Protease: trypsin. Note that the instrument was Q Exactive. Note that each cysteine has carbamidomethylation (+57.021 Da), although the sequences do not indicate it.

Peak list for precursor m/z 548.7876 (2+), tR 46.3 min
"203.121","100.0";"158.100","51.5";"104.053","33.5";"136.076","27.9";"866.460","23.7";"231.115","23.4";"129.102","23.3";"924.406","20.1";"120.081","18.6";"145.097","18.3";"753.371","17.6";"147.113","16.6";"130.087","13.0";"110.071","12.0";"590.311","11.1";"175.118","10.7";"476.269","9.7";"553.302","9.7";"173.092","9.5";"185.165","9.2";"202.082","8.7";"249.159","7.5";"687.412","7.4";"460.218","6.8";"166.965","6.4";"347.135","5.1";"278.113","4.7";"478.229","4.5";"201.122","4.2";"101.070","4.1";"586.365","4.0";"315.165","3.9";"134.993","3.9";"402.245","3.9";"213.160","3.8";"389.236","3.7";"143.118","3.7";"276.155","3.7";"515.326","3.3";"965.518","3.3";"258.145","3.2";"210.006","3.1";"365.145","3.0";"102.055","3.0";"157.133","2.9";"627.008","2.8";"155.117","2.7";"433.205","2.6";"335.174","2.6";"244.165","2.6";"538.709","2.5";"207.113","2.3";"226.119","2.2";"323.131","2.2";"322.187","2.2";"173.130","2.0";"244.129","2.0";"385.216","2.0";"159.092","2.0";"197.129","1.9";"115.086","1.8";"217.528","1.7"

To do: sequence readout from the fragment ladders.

Neutral mass 1095.561 Da (precursor m/z 548.7876, 2+).

y series | from C-terminus | start H2O + H+ (19.018):
y1 147.113: +128.095 = K
y2 276.155: +129.042 = E
y3 389.236: +113.081 = L/I
y4 476.269: +87.033 = S
y5 590.311: +114.042 = N
y6 753.371: +163.060 = Y
y7 866.460: +113.089 = L/I
y8 965.518: +99.058 = V
Step from the final y ion to the whole peptide (MH+): 131.05 = M

For the matched peptide, MVLYNSLEK, the calculated mass is 1095.563 Da. Telling L from I takes more than these masses.

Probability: 0.99
Ion assignments: imm E = 102.06; imm M = 104.05; y1-H2O+ = 129.10; y1-NH3+ = 130.09; imm Y = 136.08; y1+ = 147.11; int. SL-CO = 173.13; int. VL-CO = 185.17; int. SL = 201.12; int. NS = 202.08; a2+ = 203.12; int. VL = 213.16; b2+ = 231.12; y2-H2O+ = 258.15; y2+ = 276.16; int. YN = 278.11; int. NSL = 315.17; int. YNS-H2O = 347.14; int. YNS = 365.15; y3+ = 389.24; y4+ = 476.27; int. LYNS = 478.23; y5+ = 590.31; y6+ = 753.37; y7+ = 866.46; y8+ = 965.52